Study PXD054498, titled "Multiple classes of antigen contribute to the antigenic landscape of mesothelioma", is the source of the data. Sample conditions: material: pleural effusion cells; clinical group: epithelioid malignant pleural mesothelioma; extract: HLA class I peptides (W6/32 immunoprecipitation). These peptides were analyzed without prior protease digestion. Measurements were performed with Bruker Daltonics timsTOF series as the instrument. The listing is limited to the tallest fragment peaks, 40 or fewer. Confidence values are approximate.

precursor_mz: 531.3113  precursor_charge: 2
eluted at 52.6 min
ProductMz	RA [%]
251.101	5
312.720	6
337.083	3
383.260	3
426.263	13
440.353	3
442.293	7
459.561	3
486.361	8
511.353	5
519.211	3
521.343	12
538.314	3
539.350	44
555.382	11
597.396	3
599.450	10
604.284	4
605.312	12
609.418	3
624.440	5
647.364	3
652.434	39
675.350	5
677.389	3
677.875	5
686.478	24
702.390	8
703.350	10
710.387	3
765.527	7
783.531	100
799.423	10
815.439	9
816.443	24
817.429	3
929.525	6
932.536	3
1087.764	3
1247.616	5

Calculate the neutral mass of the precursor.
Using (m/z − 1.00728) × 2, the mass is 1060.608 Da.

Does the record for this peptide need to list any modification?
No, nothing to report.

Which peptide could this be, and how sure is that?
DYPSIKLII, probability 99%

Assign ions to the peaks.
y7 (783.531), int PSIKL (539.350), int PSIKLI (652.434), y6 (686.478), int PSIK (426.263), y5 (599.450), b7-H2O (799.423), y4 (486.361), y7-H2O (765.527), a2 (251.101), y7-H2O²⁺ (383.260), b7 (817.429)

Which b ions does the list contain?
b7.

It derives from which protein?
Carbohydrate sulfotransferase 15 (CHST15, Q7LFX5), residues 148 to 156.

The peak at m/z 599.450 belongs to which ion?
The ion y5 accounts for m/z 599.450: the last 5 residues (IKLII), charge 1+.

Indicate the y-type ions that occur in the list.
y4, y5, y6 and y7.